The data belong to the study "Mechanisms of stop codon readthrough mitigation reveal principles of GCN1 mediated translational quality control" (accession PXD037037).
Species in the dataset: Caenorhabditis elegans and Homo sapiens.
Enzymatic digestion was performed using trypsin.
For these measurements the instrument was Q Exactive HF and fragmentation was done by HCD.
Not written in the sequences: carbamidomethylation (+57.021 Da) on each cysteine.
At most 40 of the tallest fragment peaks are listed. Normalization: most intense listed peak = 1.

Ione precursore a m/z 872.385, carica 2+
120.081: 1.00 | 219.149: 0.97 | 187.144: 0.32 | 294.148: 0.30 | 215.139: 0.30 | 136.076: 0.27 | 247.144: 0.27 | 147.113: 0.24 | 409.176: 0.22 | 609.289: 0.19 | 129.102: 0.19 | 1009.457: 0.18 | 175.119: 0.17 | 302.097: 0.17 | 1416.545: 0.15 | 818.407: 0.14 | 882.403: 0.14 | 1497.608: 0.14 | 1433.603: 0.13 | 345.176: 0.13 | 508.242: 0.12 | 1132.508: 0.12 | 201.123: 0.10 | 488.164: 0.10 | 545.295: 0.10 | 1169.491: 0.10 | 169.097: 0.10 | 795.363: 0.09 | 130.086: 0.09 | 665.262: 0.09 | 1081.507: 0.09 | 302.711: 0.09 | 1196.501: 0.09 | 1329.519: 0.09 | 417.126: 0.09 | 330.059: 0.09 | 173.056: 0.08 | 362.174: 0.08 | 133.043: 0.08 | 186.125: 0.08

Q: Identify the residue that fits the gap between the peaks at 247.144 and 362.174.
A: The residue matching the gap of 115.030 is aspartate (D), residue mass 115.027.

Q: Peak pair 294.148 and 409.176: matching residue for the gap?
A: The match is aspartate (D): gap 115.028, residue mass 115.027.

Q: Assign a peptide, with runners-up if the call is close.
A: FVDGEDAQSWTVDM(ox)K
Assignment confidence: secure, 99%

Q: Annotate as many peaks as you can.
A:
120.08: imm. F
129.10: y1-H2O
130.09: y1-NH3
147.11: y1
173.06: internal DG
201.12: internal TV
219.15: a2
247.14: b2
294.15: y2
302.10: internal DGE
345.18: y3-CH4SO
362.17: b3
409.18: y3
417.13: internal DGED
508.24: y4
545.30: y5-CH4SO
609.29: y5
795.36: y6
818.41: y7-CH4SO
882.40: y7
1081.51: y9
1433.60: b13-NH3
1497.61: y13

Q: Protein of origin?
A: Arrestin C-terminal-like domain-containing protein (arrd-14, O17983, Caenorhabditis elegans), residues 330 to 344.

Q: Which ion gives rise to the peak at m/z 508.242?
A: m/z 508.242, ion y4, the last 4 residues (VDMK), charge 1+.

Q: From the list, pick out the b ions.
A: b2 and b3.

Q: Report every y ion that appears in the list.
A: y1, y2, y3, y4, y5, y6, y7, y9 and y13.